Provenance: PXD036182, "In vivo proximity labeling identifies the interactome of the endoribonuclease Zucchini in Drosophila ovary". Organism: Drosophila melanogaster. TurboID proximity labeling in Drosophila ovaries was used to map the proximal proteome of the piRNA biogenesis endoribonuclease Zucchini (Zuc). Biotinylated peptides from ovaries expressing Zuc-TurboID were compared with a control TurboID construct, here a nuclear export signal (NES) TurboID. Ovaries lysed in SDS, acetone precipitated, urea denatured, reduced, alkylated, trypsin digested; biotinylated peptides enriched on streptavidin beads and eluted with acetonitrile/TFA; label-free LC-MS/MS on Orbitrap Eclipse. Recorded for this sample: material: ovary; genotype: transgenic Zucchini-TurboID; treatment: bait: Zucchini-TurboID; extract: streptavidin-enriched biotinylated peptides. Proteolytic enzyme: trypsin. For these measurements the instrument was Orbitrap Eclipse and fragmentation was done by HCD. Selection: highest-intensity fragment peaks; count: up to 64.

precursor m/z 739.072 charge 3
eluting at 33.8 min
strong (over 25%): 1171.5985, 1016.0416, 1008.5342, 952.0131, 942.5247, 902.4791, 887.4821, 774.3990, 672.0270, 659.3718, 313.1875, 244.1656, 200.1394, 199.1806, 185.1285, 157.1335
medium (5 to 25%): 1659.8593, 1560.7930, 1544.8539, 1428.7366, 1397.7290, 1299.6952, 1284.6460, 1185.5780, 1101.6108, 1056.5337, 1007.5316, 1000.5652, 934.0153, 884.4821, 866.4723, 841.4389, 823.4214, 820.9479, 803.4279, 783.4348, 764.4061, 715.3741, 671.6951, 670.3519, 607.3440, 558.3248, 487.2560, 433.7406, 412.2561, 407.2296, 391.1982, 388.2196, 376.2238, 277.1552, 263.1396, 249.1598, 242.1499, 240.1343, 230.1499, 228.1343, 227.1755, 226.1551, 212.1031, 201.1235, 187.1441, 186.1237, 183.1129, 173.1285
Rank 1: AIQVYLVEKYGKTDSLYPK
How sure: secure, 99%
Other possibilities: none
Mods: none
Calculated mass: 2214.1936 Da
Bond coverage: 13 of 18
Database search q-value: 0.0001
Protein match: Glutathione S-transferase D1 (GstD1, P20432)
Protein's organism: Drosophila melanogaster
Assigned peaks: 157.1335 [a2], 173.1285 [SL-CO internal], 183.1129 [SL-H2O internal], 185.1285 [b2], 186.1237 [GK internal], 200.1394 [QV-CO internal], 201.1235 [SL internal], 226.1551 [y2-H2O], 228.1343 [QV internal], 230.1499 [KT internal], 242.1499 [IQ internal], 244.1656 [y2], 249.1598 [YL-CO internal], 263.1396 [VY internal], 277.1552 [YL internal], 313.1875 [b3], 376.2238 [VYL internal], 391.1982 [QVY internal], 407.2296 [y3], 412.2561 [b4], 607.3440 [y5], 764.4061 [y13++], 820.9479 [y14++], 823.4214 [y7], 902.4791 [y15++], 952.0131 [y16++], 1007.5316 [y17-NH3++], 1008.5342 [y9], 1016.0416 [y17++], 1171.5985 [y10], 1299.6952 [y11], 1428.7366 [y12]